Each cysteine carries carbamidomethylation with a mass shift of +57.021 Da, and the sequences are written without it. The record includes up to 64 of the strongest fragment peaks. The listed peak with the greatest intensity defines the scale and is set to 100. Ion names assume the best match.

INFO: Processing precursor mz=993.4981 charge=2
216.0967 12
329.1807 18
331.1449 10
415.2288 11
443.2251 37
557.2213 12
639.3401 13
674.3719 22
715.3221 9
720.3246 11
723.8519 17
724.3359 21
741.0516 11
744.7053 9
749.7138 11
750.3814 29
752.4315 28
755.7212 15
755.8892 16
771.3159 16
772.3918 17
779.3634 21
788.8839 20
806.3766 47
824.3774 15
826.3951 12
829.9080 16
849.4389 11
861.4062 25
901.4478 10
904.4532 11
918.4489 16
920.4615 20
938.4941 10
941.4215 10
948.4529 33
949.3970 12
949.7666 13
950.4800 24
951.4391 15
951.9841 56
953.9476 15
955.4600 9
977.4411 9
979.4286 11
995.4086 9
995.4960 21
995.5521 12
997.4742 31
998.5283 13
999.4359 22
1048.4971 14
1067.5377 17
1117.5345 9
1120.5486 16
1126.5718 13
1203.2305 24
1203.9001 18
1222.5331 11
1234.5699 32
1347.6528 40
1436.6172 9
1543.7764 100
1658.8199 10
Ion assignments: y7 (806.3766), y9 (1048.4971), y11 (1234.5699), y12 (1347.6528), y14 (1543.7764), y14++ (772.3918), b2 (216.0967), b3 (329.1807), b4 (443.2251), b6 (639.3401), b7 (752.4315), b9 (938.4941), b10 (1067.5377), y8-H2O (901.4478), b8-H2O (849.4389), a4 (415.2288)
Top candidate: SQLNPVLDAELGSNWQSK
Reliability: high, 99%
Formula: C86H136N24O30 | Calculated mass: 1984.9854 Da | Error: -1.9 ppm | Share of listed intensity explained: 35%

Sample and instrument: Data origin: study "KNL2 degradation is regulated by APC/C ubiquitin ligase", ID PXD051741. Taxonomy: Arabidopsis thaliana. Recorded for this sample: extract: IgG bead affinity purification, in-gel tryptic digest. The digestion used trypsin. Spectrometer: maXis.